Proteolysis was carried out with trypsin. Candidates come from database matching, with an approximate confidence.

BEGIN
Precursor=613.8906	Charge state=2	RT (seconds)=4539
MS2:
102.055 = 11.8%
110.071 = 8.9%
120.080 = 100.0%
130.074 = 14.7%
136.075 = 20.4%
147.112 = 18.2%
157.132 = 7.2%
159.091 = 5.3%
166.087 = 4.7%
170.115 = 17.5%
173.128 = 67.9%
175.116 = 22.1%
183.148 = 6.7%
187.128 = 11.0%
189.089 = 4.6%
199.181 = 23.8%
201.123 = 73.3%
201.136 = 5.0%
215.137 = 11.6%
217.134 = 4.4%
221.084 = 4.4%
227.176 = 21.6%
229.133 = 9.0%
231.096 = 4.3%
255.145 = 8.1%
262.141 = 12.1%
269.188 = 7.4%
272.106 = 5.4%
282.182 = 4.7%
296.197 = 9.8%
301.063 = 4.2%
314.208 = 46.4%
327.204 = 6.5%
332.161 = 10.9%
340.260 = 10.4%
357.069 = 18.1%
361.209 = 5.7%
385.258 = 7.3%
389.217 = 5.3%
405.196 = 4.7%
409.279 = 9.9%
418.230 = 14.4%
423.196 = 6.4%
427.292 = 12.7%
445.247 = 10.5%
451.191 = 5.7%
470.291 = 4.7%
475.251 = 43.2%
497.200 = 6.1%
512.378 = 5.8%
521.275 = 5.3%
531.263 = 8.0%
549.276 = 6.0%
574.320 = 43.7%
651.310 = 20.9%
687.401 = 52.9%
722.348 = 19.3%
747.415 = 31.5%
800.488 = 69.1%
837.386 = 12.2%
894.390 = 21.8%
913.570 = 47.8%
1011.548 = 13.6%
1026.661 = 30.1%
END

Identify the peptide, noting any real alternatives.
SLLLLLVGGVDK, 0.99

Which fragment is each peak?
201.123: b_2
800.488: y_8
173.128: a_2
687.401: y_7
913.570: y_9
314.208: b_3
574.320: y_6
475.251: y_5
1026.661: y_10
199.181: LL-CO internal
227.176: LL internal
147.112: y_1
418.230: y_4
427.292: b_4
262.141: y_2
340.260: LLL internal
409.279: b_4-H2O
296.197: b_3-H2O
327.204: LVGG internal
361.209: y_3

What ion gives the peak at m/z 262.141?
m/z 262.141 is identified as y_2, representing the last 2 residues (DK), charge 1+.

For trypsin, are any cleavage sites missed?
Zero.

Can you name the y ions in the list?
y1, y2, y3, y4, y5, y6, y7, y8, y9 and y10.

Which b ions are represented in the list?
b2, b3 and b4.